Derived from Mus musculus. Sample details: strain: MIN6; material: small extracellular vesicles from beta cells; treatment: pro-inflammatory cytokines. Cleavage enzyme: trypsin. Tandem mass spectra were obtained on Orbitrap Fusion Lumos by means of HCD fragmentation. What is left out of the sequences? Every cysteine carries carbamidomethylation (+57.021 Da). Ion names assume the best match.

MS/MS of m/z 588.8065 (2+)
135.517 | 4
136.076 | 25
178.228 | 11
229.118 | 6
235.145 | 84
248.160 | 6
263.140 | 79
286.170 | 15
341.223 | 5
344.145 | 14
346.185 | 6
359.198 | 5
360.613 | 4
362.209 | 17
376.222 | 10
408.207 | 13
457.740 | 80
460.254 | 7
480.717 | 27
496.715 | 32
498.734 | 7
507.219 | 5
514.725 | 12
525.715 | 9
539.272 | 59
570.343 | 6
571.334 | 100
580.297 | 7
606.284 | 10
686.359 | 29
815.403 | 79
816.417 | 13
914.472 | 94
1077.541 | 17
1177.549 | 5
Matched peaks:
571.334,y5
914.472,y8
235.145,a2
457.740,y8++
815.403,y7
263.140,b2
539.272,y9++
686.359,y6
136.076,Y immonium
1077.541,y9
362.209,b3
286.170,y5++
344.145,internal VED
408.207,y7++
606.284,b5
580.297,parent-NH3++
346.185,y3
229.118,internal VE
Top hit: VYVEDPKGNR
Reliability: 99%
PTMs: none; Elemental formula: C51H81N15O17; Theoretical neutral mass: 1175.5935 Da; Explained intensity: 81%; Bonds covered: 6 of 9; From protein: Alpha-2-macroglobulin (A2M, Q7SIH1); Taxon: Bos taurus; Precursor neutral mass: 1175.598 Da; Peptide ends: one end was not made by the enzyme; Residues whose order the peaks leave open: P6-K7, G8-R10